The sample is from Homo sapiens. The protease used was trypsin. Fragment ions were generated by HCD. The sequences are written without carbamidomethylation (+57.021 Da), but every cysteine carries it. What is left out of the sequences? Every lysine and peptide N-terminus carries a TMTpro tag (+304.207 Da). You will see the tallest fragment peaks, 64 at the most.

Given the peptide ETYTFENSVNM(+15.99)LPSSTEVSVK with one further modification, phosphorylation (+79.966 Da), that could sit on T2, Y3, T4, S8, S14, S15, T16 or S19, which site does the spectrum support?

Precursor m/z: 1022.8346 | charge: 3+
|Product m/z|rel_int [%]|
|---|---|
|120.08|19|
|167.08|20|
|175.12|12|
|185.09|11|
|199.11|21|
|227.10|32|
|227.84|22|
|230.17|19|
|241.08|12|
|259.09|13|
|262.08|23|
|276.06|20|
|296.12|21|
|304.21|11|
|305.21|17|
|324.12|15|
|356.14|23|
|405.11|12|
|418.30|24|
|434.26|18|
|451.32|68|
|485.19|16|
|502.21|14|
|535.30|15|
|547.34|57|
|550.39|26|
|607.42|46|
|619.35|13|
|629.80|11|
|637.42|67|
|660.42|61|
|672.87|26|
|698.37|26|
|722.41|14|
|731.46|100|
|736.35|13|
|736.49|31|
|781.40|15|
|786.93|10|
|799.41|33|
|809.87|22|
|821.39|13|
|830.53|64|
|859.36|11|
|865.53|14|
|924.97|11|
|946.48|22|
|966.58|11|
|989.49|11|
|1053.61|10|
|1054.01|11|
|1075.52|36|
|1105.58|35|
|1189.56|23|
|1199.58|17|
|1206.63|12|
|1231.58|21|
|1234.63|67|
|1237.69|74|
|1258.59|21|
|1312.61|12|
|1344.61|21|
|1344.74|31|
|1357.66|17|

Result: site S8, ETYTFENS(+79.97)VNM(+15.99)LPSSTEVSVK. Modification at S8 explains b4 at 799.41, b6 at 1075.52 and b7 at 1189.56; modification at T4 does not. Ion evidence (b3 at 698.37, b4 at 799.41 and b6 at 1075.52) fits S8, not Y3. Take b3 at 698.37, b4 at 799.41 and b6 at 1075.52: this evidence fits S8 and not T2.

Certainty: 99%
Peak annotations:
y1 451.32
y2 550.39
y3 637.42
y4 736.49
y5 865.53
y6 966.58
y7 1053.61
y9 1237.69
y9++ 619.35
b1 434.26
b2 535.30
b3 698.37
b4 799.41
b5 946.48
b6 1075.52
b7 1189.56
b4-H2O 781.40
b8-H3PO4 1258.59
b9-H3PO4 1357.66
int. PSSTE 502.21
Imm-F 120.08
tag ion 305.21